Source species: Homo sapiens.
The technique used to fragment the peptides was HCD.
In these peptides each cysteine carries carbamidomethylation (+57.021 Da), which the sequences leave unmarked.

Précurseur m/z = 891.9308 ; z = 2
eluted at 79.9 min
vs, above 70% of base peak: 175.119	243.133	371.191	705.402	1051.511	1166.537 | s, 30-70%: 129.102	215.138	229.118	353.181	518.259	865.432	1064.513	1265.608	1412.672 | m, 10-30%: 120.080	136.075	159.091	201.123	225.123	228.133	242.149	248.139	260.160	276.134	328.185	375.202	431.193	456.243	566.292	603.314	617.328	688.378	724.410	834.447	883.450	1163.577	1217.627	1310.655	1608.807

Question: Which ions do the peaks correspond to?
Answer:
- y7, 705.402
- y8 +C, 865.432
- y9 +W, 1051.511
- y10 +D, 1166.537
- y11 +V, 1265.608
- y12 +F, 1412.672
- b2 +[+42.0106]-SI, 243.133
- b3 +Q, 371.191
- b4 +F, 518.259
- b5 +V, 617.328
- y7-NH3, 688.378
- b2-H2O, 225.123
- b3-H2O, 353.181
- a2, 215.138
- int. IQ, 242.149
- int. QF-CO, 248.139
- int. QF, 276.134
- int. QFV, 375.202
- Imm-F, 120.080
- Imm-W, 159.091

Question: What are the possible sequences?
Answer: [+42.0106]-SIQFVDWCPTGFKVG
Estimated confidence: 0.99

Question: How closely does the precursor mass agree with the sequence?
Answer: The calculated m/z comes out at 891.9296, for an error of +1.3 ppm.

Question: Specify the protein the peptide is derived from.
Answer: Tubulin alpha-1B chain (TUBA1B, P68363), residues 340 to 354 (other genes whose proteins hold it: 1).

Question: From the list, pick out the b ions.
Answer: b2, b3, b4 and b5.

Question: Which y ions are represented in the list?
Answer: y7, y8, y9, y10, y11 and y12.